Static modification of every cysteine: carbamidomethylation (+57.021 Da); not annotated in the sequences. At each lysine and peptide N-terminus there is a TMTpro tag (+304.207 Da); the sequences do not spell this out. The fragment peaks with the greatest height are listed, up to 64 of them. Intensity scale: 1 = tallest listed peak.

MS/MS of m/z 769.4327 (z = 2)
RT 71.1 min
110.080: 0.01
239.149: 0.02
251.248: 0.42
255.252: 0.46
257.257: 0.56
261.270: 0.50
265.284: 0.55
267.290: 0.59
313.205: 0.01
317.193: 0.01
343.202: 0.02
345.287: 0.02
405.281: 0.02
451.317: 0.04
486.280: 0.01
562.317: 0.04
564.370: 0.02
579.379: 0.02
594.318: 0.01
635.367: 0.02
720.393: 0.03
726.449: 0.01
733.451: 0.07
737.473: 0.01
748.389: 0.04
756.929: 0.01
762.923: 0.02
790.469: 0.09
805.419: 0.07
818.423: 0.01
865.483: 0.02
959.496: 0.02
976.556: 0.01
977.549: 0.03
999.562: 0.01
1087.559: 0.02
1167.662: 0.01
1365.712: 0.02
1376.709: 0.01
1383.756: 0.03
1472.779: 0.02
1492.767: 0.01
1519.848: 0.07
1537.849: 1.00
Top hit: QEWGPGQK, probability 90%
PTMs: only the fixed ones
Bonds covered: 5 of 7
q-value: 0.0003
Source protein: RNA polymerase-associated protein CTR9 homolog (Ctr9, G3HYL1)
Position in protein: 579-586
Residues whose order the peaks leave open: Q1-E2, P5-G6
Fragment annotation: 405.28 (a1), 451.32 (y1), 562.32 (b2), 579.38 (y2), 720.39 (a3), 733.45 (y4), 748.39 (b3), 790.47 (y5), 805.42 (b4), 959.50 (b6), 976.56 (y6), 1087.56 (b7)

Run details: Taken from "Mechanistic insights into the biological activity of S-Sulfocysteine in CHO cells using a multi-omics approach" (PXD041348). Source species: Cricetulus griseus. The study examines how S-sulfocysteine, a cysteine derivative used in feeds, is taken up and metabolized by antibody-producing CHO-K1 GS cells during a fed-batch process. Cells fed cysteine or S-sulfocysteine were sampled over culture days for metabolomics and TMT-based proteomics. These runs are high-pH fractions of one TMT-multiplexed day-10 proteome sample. The sample: run type: fraction series; strain: CHO-K1 GS; material: cells; extract: tryptic peptides, high pH reversed-phase fraction; fraction: fraction 3. Protein cleavage by trypsin. MS used: timsTOF Pro.